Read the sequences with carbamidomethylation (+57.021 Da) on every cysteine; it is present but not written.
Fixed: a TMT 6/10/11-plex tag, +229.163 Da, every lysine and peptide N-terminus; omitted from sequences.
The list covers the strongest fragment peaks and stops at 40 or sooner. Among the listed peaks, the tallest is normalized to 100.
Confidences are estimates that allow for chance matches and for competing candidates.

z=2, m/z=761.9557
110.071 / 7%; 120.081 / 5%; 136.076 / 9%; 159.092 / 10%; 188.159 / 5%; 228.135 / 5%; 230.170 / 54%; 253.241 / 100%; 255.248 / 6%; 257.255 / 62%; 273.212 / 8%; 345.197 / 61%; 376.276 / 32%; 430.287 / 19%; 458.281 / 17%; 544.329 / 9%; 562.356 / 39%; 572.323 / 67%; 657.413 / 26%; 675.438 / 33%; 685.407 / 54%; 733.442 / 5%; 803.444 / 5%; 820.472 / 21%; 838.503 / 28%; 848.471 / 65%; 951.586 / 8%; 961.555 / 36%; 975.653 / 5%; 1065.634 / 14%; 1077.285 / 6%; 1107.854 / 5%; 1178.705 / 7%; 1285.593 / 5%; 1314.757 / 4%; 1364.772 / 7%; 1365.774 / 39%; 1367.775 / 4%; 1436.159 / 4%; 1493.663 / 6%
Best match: DINLYLWK
Chance of being right: 0.99
PTMs: only the fixed ones
Cleavages seen: 7 of 7
From protein: Peroxidase (MGAL_10B059459, A0A8B6GSJ9)
Species: Mytilus galloprovincialis
Order not shown by the fragments: none
Fragment annotation: 136.08 = imm. Y, 159.09 = imm. W, 228.14 = int. IN, 230.17 = tag ion, 345.20 = b1+, 376.28 = y1+, 430.29 = a2+, 458.28 = b2+, 544.33 = a3+, 562.36 = y2+, 572.32 = b3+, 657.41 = a4+, 675.44 = y3+, 685.41 = b4+, 820.47 = a5+, 838.50 = y4+, 848.47 = b5+, 951.59 = y5+, 961.56 = b6+, 1065.63 = y6+, 1178.71 = y7+

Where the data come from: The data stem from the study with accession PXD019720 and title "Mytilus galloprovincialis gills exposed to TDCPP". The sample was sourced from Mytilus galloprovincialis. Sample details: run type: fraction series; material: gills; mixed conditions: control, solvent control (acetone) and TDCPP 10 µg/L at 7 and 28 days; extract: high pH reversed-phase peptide fraction; fraction: fraction 7. Protein digestion was performed with trypsin. Analysis was carried out on LTQ Orbitrap Elite.